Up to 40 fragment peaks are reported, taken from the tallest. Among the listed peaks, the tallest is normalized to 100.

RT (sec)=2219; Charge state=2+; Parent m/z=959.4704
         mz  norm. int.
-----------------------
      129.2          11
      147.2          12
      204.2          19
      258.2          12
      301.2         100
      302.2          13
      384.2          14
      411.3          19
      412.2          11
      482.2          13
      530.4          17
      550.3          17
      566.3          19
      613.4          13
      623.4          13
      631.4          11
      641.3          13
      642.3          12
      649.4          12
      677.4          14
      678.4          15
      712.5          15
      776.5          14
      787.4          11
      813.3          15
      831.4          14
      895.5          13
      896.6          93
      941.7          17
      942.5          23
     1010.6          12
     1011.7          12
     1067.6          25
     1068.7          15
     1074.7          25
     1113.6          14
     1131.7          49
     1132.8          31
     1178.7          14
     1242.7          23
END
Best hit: GSLGSSGLQGPSNVM(+15.99)TQPGK [confident]
Modified residues: oxidation on M15
Elemental formula: C78H132N24O30S
Calculated monoisotopic mass: 1916.9262 Da
Precursor mass error: +0.0 ppm
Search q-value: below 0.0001
Protein match: Uncharacterized protein (TGME49_203980, S8GE08)
Residues: 1781-1800
Measured neutral mass: 1916.926 Da
Order taken from the database: G1-L3, G4-Q9, S12-N13, T16-Q17
Ions assigned:
* 129.2 = y1-H2O
* 147.2 = y1
* 204.2 = y2
* 258.2 = b3
* 301.2 = y3
* 384.2 = b5-H2O
* 411.3 = y4-H2O
* 530.4 = y5
* 566.3 = y11^2+
* 631.4 = a8
* 641.3 = b8-H2O
* 677.4 = y6
* 776.5 = y7
* 787.4 = b9
* 941.7 = b11
* 1010.6 = b12-H2O
* 1074.7 = y10
* 1113.6 = y11-H2O
* 1131.7 = y11
* 1132.8 = y11 iso1
* 1242.7 = y12-NH3

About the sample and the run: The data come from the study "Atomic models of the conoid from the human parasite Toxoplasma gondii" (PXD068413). The biological source of the sample is Toxoplasma gondii. The protease here was trypsin. Instrument of acquisition: Orbitrap Eclipse. Expect fragment mass errors of up to 0.5 m/z.